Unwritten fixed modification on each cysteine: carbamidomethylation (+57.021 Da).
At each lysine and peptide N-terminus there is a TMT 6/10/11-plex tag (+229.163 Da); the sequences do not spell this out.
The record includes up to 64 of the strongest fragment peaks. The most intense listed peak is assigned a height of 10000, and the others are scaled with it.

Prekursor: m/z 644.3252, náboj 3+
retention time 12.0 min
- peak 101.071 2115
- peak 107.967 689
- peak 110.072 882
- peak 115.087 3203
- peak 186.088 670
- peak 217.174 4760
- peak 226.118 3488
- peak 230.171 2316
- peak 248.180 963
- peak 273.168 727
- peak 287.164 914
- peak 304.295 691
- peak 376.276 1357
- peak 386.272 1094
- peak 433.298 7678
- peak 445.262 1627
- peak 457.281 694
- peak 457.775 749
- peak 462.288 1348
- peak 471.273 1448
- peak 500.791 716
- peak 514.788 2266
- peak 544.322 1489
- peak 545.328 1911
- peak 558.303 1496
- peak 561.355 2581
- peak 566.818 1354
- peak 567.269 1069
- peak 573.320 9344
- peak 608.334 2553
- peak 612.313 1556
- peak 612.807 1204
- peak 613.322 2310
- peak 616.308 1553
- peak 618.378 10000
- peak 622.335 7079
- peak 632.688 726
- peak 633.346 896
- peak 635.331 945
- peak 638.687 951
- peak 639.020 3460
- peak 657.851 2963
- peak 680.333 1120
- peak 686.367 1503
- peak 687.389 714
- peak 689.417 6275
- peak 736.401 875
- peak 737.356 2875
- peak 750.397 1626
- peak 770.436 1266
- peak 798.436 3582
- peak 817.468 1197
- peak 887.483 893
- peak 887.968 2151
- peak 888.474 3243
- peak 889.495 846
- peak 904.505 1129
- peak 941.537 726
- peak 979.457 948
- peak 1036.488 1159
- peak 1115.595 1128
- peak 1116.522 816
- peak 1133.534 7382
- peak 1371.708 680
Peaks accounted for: 680.33 y5; 737.36 y6 +G; 979.46 y8 +NQ; 1036.49 y9 +G; 1133.53 y10 +P; 567.27 y10 2+; 445.26 b2 +TN; 573.32 b3 +Q; 798.44 b5 +PQ; 1116.52 y10-NH3; 545.33 a3; 770.44 a5; 101.07 imm(Q); 230.17 cleaved tag
Best match: TNQPQPGNQGP(ox)QTYR
Confidence in the match: likely
Measured neutral mass: 1929.954 Da

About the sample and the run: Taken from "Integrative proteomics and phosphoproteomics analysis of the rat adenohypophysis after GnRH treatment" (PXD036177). Taxonomy: Rattus norvegicus. Recorded for this sample: material: adenohypophysis; multiplexed conditions: negative control and GnRH (gonadorelin) treated. For digestion, trypsin was used. The peptide ions were fragmented by HCD; the mass spectrometer was Q Exactive HF.